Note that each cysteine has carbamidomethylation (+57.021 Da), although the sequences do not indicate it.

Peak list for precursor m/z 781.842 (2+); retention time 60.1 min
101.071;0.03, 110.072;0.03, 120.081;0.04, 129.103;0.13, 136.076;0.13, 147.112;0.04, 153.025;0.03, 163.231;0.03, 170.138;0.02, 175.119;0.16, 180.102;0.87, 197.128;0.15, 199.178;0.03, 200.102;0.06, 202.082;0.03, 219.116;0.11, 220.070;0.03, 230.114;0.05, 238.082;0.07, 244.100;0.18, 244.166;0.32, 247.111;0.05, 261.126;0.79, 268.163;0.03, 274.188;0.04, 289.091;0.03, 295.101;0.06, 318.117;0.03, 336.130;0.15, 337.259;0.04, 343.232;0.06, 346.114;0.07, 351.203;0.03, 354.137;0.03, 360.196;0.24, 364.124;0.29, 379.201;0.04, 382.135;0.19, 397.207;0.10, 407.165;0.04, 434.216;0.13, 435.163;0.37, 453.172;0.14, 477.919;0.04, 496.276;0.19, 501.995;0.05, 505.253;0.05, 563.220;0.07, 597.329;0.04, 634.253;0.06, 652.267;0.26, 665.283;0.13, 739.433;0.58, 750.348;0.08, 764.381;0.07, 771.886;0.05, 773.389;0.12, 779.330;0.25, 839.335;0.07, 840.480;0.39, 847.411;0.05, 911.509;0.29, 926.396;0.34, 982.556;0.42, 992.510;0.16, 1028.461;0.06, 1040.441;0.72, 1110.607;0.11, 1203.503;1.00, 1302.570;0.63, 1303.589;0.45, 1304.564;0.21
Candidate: IM[Oxidation]VYNFNCACVR 0.90
Chemical formula: C66H103N19O19S3
Theoretical neutral mass: 1561.6840 Da
Intensity explained: 39%
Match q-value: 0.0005
Residues the ladder does not order: I1-M2
Peak assignments: 1203.503 y9; 261.126 b2; 1040.441 y8; 1302.570 y10; 926.396 y7; 779.330 y6; 360.196 b3; 175.119 y1; 197.128 b2-CH4SO; 434.216 y3; 665.283 y5; 136.076 imm. Y; 505.253 y4; 274.188 y2; 120.081 imm. F

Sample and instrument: Derived from Drosophila melanogaster. Recorded for this sample: strain: w1118; material: sperm from seminal vesicles; time: 7 days old; medium: cornmeal medium. Peptides were generated by digestion with trypsin. Mass spectrometer: Q Exactive.